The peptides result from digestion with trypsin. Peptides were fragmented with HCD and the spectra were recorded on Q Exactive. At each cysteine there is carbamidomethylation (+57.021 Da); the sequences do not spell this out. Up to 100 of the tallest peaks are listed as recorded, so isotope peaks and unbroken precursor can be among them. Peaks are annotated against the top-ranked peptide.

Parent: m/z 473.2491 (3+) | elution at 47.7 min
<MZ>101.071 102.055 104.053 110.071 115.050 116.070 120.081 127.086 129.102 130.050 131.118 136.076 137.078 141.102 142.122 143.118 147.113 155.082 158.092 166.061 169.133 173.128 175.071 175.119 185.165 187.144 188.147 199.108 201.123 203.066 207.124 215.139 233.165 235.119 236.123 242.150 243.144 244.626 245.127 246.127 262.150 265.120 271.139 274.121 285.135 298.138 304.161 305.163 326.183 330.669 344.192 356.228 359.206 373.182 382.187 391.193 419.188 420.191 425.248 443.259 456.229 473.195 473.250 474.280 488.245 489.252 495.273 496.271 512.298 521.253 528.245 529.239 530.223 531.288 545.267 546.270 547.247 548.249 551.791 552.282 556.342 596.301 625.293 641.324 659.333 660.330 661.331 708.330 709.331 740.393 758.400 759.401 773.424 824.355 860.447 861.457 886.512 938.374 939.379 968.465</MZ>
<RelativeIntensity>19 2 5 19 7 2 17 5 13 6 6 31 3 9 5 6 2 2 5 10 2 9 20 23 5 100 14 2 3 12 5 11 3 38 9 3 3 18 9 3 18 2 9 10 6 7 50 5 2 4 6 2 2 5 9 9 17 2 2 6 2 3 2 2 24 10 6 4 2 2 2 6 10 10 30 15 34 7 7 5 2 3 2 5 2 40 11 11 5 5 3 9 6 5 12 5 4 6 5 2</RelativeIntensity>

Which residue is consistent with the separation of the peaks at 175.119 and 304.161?
Peak-to-peak difference 129.042; matches glutamate (E), residue mass 129.043.

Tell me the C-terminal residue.
R, arginine.

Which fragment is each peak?
y1 175.12
y2 304.16
y3 419.19
y4 547.25
y5 660.33
y5++ 330.67
y6 759.40
y7 860.45
y8++ 551.79
b2 203.07
b5 659.33
b6 758.40
y1-NH3 158.09
y4-H2O 529.24
y4-NH3 530.22
y4-H2O++ 265.12
b3-H2O 298.14
b5-H2O 641.32
b6-H2O 740.39
a2 175.07
precursor+++ 473.25
internal SLK[GG]-H2O 425.25
internal SLK[GG] 443.26
internal LK[GG]TV 556.34
Q immonium 101.07
E immonium 102.06
y2 isotope 305.16
y3 isotope 420.19
y4 isotope 548.25
y5 isotope 661.33
y7 isotope 861.46

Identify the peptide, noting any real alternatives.
DSLK[GG]TVLQDER
Probability: 99%
Other contenders: n/a